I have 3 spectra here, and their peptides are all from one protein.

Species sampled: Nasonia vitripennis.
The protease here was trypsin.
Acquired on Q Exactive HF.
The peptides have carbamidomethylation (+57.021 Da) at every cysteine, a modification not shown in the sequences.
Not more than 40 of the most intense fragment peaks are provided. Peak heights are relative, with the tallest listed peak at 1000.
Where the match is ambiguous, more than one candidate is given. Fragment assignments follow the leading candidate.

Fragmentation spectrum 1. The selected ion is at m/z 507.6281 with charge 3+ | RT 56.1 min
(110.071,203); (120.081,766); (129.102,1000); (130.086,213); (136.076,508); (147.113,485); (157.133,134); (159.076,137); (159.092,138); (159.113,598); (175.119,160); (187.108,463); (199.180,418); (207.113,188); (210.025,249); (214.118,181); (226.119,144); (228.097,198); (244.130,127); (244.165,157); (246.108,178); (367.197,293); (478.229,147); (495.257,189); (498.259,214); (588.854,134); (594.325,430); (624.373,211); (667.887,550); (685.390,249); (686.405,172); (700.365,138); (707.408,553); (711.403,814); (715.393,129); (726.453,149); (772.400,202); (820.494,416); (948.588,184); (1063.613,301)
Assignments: 129.102 = y1-H2O, 130.086 = y1-NH3, 136.076 = imm. Y, 147.113 = y1, 159.076 = internal SA, 159.113 = a2, 187.108 = b2, 228.097 = internal SSA-H2O, 244.130 = internal DK, 246.108 = internal SSA, 367.197 = y3, 478.229 = y4-NH3, 495.257 = y4, 588.854 = y10^2, 594.325 = y5, 624.373 = y11^2, 667.887 = y12^2, 707.408 = y6, 711.403 = y13^2, 820.494 = y7, 948.588 = y8, 1063.613 = y9
Ranked matches:
1. VSSALDKIIVQGYK (firm)

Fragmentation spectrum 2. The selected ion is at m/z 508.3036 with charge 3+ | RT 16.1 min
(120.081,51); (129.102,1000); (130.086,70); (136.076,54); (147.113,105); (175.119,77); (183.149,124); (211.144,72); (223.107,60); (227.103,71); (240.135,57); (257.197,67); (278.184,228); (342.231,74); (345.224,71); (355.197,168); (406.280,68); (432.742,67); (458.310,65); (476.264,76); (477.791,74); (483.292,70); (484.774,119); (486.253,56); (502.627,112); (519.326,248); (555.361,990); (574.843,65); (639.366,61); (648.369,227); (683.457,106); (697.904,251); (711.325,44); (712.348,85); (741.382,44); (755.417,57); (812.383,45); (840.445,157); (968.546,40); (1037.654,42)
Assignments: 175.119 = y1, 211.144 = b2-NH3, 227.103 = internal EP, 257.197 = internal KK, 278.184 = y5^2, 342.231 = y6^2, 345.224 = y3, 355.197 = internal PEK, 406.280 = y7^2, 458.310 = y4, 476.264 = b8-NH3^2, 483.292 = internal PEKK, 484.774 = b8^2, 486.253 = b4, 502.627 = prec-NH3^3, 519.326 = y9^2, 555.361 = y5, 574.843 = y10-H2O^2, 639.366 = y11-H2O^2, 648.369 = y11^2, 683.457 = y6, 697.904 = y12^2, 712.348 = b6, 840.445 = b7, 968.546 = b8, 1037.654 = y9
Ranked matches:
1. KVEEPEKKPLIGR (firm)

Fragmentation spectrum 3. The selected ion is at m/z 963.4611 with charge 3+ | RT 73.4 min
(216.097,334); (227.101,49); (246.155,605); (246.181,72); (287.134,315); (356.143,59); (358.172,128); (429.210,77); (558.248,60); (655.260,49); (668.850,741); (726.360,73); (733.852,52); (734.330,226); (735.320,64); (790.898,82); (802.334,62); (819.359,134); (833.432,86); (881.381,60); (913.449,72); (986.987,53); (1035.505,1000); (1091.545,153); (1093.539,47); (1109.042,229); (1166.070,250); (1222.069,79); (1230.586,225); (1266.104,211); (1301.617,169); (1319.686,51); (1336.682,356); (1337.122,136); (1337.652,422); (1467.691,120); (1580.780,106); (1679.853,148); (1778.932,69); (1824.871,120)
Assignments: 216.097 = b2, 246.155 = y2, 287.134 = b3, 358.172 = b4, 429.210 = b5, 558.248 = b6, 655.260 = b7-NH3, 668.850 = y12^2, 726.360 = y13^2, 802.334 = b8-NH3, 819.359 = b8, 833.432 = y15^2, 913.449 = y16^2, 986.987 = y17^2, 1035.505 = y18^2, 1109.042 = y19^2, 1166.070 = y20^2, 1222.069 = y21-NH3^2, 1230.586 = y21^2, 1266.104 = y22^2, 1301.617 = y23^2, 1319.686 = y12-NH3, 1336.682 = y12, 1337.122 = y24^2
Ranked matches:
1. SQAAAENFPFCTIDPNESRVPVPDAR (firm)

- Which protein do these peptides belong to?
  Obg-like ATPase 1 (A0A7M7LS78).

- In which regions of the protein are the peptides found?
  KVEEPEKKPLIGR (5-17), SQAAAENFPFCTIDPNESRVPVPDAR (44-69), VSSALDKIIVQGYK (286-299).

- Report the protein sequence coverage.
  Coverage: 53 of 397 residues, 13%.